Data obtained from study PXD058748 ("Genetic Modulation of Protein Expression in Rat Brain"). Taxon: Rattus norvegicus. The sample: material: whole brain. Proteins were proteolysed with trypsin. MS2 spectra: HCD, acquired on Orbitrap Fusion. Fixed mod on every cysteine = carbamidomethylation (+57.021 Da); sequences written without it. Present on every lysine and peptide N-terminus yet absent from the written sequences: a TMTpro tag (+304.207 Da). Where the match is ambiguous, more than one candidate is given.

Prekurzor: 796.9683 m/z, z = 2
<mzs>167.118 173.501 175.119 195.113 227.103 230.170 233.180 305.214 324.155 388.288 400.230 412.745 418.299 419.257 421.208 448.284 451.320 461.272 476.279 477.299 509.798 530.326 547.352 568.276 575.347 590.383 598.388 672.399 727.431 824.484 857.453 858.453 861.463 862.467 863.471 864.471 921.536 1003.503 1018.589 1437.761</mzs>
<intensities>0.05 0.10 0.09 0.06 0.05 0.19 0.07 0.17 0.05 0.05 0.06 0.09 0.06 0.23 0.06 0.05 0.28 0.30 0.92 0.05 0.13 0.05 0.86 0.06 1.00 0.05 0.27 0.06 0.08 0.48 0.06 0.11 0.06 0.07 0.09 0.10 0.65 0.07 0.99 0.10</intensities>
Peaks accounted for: 451.320 -> y1 +K, 598.388 -> y2 +F, 727.431 -> y3 +E, 824.484 -> y4 +P, 412.745 -> y4++, 921.536 -> y5 +P, 461.272 -> y5++, 1018.589 -> y6 +P, 509.798 -> y6++, 419.257 -> b1 +N, 476.279 -> b2 +G, 575.347 -> b3 +V, 672.399 -> b4 +P, 448.284 -> a2, 547.352 -> a3, 167.118 -> int. PP-CO, 195.113 -> int. PP, 227.103 -> int. PE, 324.155 -> int. PPE, 421.208 -> int. PPPE, 568.276 -> int. PPPEF, 305.214 -> tag ion
Candidate: NGVPPPEFK [near certain, 99%]
PTMs: only the fixed ones
Molecular formula: C62[13C]14H119N13[15N]4O19
Matched intensity: 83%
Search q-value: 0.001
Measured neutral mass: 1591.922 Da
Residues whose order the peaks leave open: none